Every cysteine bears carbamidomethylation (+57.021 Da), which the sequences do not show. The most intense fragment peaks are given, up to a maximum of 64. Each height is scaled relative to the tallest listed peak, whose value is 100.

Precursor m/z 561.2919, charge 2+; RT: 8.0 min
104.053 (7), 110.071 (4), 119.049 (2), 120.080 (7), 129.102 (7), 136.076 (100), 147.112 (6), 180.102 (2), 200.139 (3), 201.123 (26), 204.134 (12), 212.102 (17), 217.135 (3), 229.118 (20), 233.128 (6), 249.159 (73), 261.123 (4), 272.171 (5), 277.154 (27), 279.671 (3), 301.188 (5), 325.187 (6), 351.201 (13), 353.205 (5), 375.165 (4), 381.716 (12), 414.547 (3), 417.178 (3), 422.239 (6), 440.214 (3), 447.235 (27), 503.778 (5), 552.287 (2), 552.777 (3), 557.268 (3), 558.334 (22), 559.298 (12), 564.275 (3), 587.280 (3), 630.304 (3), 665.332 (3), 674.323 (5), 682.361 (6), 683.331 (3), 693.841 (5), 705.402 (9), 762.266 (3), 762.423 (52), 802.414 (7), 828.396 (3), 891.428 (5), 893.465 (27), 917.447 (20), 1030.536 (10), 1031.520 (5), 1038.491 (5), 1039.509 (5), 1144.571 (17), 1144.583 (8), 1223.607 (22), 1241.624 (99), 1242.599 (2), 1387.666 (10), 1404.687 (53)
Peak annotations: y2 +PR at 272.171 | y5 +GTK at 558.334 | y5++ at 279.671 | y6 +F at 705.402 | y6++ at 353.205 | y7 +G at 762.423 | y7++ at 381.716 | y8 +M at 893.465 | y8++ at 447.235 | y9++ +L at 503.778 | b2 +DL at 229.118 | b4 +MG at 417.178 | a2 at 201.123 | precursor-H2O++ at 552.287 | precursor-NH3++ at 552.777 | imm M at 104.053 | imm F at 120.080
Candidates:
1. DLMGFGTKPR	99%
Precursor error: -0.6 ppm; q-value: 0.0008; Residues whose order the peaks leave open: G6-K8, P9-R10

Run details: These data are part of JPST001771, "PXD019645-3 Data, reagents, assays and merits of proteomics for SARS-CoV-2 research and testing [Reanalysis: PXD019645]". Digest: trypsin. Instrument | Orbitrap Fusion Lumos.